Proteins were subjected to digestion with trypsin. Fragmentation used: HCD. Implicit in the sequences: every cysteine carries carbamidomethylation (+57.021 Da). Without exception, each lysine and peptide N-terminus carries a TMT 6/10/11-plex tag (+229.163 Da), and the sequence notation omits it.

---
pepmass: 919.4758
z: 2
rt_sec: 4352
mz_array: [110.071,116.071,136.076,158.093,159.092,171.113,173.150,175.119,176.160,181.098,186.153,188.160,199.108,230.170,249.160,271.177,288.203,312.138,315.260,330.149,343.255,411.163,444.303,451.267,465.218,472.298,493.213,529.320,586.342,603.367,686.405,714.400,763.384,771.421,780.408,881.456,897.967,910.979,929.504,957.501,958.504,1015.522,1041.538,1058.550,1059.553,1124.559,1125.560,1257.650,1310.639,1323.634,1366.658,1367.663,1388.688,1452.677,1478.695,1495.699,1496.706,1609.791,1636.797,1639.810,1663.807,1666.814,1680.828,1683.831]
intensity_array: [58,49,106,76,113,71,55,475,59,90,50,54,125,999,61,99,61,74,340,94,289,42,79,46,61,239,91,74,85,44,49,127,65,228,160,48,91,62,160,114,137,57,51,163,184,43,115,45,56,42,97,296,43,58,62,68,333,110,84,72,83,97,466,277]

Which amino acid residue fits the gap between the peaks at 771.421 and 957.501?
Between the peaks lies a gap of 186.080, matching tryptophan (W), for which the residue mass is 186.079.

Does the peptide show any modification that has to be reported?
Negative.

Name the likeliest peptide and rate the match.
{"IEGGQGWTPTMYIR": 0.99}

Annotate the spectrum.
136.076	imm(Y)
158.093	y1-NH3
159.092	imm(W)
171.113	internal TP-CO
175.119	y1
181.098	internal TP-H2O
199.108	internal TP
230.170	tag ion
271.177	y2-NH3
288.203	y2
312.138	internal PTM-H2O
315.260	a1
330.149	internal PTM
343.255	b1
444.303	a2
451.267	y3
472.298	b2
493.213	internal PTMY
529.320	b3
586.342	b4
686.405	a5
714.400	b5
763.384	y6-NH3
771.421	b6
780.408	y6
881.456	y7
929.504	a7
957.501	b7
958.504	b7 M+1
1058.550	b8
1059.553	b8 M+1
1124.559	y9
1366.658	y12
1495.699	y13

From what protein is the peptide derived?
Glycerol-3-phosphate dehydrogenase (Gpo1, Q7K569), residues 464 to 477.